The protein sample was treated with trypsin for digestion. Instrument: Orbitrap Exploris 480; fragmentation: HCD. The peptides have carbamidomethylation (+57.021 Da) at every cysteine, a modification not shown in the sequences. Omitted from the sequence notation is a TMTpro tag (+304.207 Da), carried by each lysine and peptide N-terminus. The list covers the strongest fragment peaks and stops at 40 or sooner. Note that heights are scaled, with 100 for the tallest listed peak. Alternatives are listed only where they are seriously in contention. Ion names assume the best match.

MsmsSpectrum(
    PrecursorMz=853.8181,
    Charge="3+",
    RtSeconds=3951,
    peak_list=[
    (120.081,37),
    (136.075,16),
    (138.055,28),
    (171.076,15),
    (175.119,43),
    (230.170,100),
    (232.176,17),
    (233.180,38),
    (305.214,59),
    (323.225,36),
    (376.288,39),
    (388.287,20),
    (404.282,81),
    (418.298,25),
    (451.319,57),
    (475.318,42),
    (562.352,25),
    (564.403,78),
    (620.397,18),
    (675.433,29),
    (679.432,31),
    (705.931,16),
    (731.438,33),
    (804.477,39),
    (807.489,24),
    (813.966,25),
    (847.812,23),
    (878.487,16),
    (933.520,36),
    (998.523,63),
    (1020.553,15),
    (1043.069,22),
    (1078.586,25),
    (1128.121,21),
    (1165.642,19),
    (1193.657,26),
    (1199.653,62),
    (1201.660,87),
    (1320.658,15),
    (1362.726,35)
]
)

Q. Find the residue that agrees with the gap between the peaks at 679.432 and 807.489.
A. Gap: 128.057 | Match: glutamine (Q) | Residue mass: 128.059

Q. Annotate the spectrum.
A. y1 (451.319), y2 (564.403), y3 (679.432), y4 (807.489), y5^2 (620.397), y7^2 (705.931), y9^2 (813.966), y10^2 (878.487), y13^2 (1043.069), y14^2 (1078.586), b1 (404.282), b2 (475.318), b3 (562.352), b4 (675.433), b5 (804.477), b6 (933.520), b7 (1020.553), b10 (1320.658), b13^2 (998.523), a1 (376.288), parent-H2O^3 (847.812), tag ion (305.214)

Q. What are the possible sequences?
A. VASLEESEGNKQDLK
Conf.: very high, 99%